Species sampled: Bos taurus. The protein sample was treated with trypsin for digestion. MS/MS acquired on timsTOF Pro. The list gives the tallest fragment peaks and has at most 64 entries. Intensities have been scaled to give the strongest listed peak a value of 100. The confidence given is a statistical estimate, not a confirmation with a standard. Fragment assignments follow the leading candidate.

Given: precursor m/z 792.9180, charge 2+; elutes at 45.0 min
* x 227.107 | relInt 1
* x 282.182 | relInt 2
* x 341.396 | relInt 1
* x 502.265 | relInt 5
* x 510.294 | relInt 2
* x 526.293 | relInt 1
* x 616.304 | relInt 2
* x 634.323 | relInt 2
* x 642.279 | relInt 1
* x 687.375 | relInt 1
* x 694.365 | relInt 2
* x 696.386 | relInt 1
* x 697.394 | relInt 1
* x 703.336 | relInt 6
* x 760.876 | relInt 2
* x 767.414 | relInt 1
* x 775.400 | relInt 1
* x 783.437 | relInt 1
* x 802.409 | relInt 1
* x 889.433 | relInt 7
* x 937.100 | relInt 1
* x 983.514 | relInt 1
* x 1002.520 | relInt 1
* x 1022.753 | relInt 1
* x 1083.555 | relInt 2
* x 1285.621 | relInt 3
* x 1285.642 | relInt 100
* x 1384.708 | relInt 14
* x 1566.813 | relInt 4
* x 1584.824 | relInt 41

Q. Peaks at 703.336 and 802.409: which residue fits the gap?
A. The interval measures 99.073 and matches valine (V), residue mass 99.068.

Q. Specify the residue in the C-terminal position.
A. Arginine (R).

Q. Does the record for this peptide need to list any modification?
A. None to report.

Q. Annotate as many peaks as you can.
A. b3-H2O (282.182) | y4 (502.265) | b5 (526.293) | y5 (616.304) | y12-H2O++ (634.323) | b7 (696.386) | y6 (703.336) | b8 (783.437) | y7 (802.409) | y8 (889.433) | y9 (1002.520) | b11 (1083.555) | y12 (1285.642) | y13 (1384.708) | precursor (1584.824)

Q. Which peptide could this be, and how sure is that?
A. LSVPEGLSVSNPTER
ID confidence: firm, 99%

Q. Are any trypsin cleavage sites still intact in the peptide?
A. Count: 0.

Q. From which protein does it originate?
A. Anion exchange protein (SLC4A1, Q9XSW5), residues 650 to 664.

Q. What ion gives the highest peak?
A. m/z 1285.642 is labelled y12, which refers to the last 12 residues (PEGLSVSNPTER), charge 1+.

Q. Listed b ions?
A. b5, b7, b8 and b11.